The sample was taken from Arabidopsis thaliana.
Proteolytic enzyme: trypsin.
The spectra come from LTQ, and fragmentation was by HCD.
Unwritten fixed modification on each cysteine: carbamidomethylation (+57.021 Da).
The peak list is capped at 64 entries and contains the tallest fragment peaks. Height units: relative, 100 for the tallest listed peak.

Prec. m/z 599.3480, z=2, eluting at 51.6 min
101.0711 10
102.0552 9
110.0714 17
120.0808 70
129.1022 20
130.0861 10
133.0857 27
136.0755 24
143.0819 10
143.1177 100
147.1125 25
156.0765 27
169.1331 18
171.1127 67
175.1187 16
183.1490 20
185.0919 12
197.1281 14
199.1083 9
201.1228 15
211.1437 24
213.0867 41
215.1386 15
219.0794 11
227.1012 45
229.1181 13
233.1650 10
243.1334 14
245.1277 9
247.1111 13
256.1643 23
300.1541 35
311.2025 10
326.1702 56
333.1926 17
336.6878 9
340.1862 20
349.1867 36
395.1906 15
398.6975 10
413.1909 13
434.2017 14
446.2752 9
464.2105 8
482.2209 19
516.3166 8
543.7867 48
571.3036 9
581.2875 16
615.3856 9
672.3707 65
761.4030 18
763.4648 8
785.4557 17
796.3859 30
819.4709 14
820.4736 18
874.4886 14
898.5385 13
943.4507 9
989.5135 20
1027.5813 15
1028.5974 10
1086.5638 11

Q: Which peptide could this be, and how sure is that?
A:
1. AVELLPELWK (prob. 0.99)

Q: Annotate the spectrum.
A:
m/z 102.0552: imm(E)
m/z 129.1022: y1-H2O
m/z 130.0861: y1-NH3
m/z 143.1177: a2
m/z 147.1125: y1
m/z 171.1127: b2
m/z 300.1541: b3
m/z 333.1926: y2
m/z 336.6878: y5++
m/z 340.1862: internal-LPE
m/z 446.2752: y3
m/z 672.3707: y5
m/z 785.4557: y6
m/z 898.5385: y7
m/z 1027.5813: y8